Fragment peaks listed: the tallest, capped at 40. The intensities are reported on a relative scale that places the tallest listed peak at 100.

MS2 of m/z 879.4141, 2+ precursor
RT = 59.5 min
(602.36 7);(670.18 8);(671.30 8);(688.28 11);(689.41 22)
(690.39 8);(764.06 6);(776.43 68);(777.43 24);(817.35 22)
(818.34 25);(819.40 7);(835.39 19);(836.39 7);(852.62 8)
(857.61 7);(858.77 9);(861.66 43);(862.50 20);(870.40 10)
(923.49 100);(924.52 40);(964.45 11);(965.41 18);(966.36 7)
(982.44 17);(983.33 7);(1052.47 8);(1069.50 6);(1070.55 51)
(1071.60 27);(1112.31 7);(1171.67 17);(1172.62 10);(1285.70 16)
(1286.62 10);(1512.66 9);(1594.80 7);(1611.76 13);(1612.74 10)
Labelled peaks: 602.36 y_5 | 670.18 b_6-H2O | 688.28 b_6 | 689.41 y_6 | 690.39 y_6 13C | 776.43 y_7 | 777.43 y_7 13C | 817.35 b_7-H2O | 818.34 b_7-NH3 | 819.40 b_7-NH3 13C | 835.39 b_7 | 836.39 b_7 13C | 870.40 precursor-H2O++ | 923.49 y_8 | 924.52 y_8 13C | 964.45 b_8-H2O | 965.41 b_8-NH3 | 966.36 b_8-NH3 13C | 982.44 b_8 | 983.33 b_8 13C | 1069.50 b_9 | 1070.55 y_9 | 1071.60 y_9 13C | 1171.67 y_10 | 1172.62 y_10 13C | 1285.70 y_11 | 1286.62 y_11 13C | 1512.66 b_13 | 1594.80 b_14-NH3 | 1611.76 b_14 | 1612.74 b_14 13C
Candidate sequences:
#1 VDEENTFFSSNEIVK [0.99]
Modified residues: none
Calculated mass: 1756.8156 Da
Matched intensity: 84%
Bonds covered: 9 of 14
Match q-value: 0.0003
Protein's organism: Clostridioides difficile
Order not fixed by the main ion series: V1-E4, N11-I13

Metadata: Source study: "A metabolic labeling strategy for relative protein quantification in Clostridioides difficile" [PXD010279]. Sample organism: Clostridioides difficile 630. Sample details: strain: 630Δerm; material: cells; extract: cytosolic protein fraction; medium: brain heart infusion (BHI) complex medium; time: late exponential phase; internal standard: 15N-labelled cells grown on 15N-CDCM. Proteolytic enzyme: trypsin. Instrument: LTQ Orbitrap Velos, CID. MS2 resolution: low (0.5 m/z tolerance).